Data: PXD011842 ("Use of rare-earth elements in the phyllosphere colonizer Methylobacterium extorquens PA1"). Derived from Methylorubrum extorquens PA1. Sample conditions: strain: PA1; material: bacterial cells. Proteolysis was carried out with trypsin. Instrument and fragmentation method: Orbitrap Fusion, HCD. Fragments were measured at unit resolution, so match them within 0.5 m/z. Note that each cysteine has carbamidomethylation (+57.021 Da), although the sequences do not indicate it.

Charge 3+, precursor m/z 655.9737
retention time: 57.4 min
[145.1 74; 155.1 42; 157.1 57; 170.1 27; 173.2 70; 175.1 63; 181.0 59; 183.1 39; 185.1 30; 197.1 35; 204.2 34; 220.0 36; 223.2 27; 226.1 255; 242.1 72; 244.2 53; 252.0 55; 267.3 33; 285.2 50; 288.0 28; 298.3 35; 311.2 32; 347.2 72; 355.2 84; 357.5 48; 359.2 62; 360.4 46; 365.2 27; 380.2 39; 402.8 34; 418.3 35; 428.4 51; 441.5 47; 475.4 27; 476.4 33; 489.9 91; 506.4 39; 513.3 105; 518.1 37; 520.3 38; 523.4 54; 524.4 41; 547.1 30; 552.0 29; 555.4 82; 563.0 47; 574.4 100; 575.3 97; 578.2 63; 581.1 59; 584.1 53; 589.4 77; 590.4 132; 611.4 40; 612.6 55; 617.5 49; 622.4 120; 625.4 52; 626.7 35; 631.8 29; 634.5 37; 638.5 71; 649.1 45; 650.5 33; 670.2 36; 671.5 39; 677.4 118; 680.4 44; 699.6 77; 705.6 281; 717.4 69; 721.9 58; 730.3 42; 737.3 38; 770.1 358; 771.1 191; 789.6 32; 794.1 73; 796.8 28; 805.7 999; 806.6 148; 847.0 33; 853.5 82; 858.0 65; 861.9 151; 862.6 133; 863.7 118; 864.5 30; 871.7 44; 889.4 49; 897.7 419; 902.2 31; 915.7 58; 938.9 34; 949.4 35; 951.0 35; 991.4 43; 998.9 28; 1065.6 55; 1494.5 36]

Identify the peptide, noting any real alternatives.
ATALAEFDRQWSGGEGDR 0.99

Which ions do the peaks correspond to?
805.7 y14 2+; 897.7 y16 2+; 770.1 y13 2+; 705.6 y12 2+; 226.1 b3-H2O; 861.9 y15 2+; 590.4 y6; 677.4 y7; 574.4 y10 2+; 347.2 y3; 173.2 b2; 717.4 b13 2+; 175.1 y1; 244.2 b3; 428.4 b5; 991.4 y9; 476.4 y4

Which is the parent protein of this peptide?
Carbamoyl phosphate synthase large chain (carB, A0AAX3WIG1), residues 180 to 197.

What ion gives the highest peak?
m/z 805.7 represents y14 2+, namely the last 14 residues (AEFDRQWSGGEGDR), charge 2+.

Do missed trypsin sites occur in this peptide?
Yes, 1: after R9.

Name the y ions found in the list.
y1, y3, y4, y6, y7, y9, y10, y12, y13, y14, y15 and y16.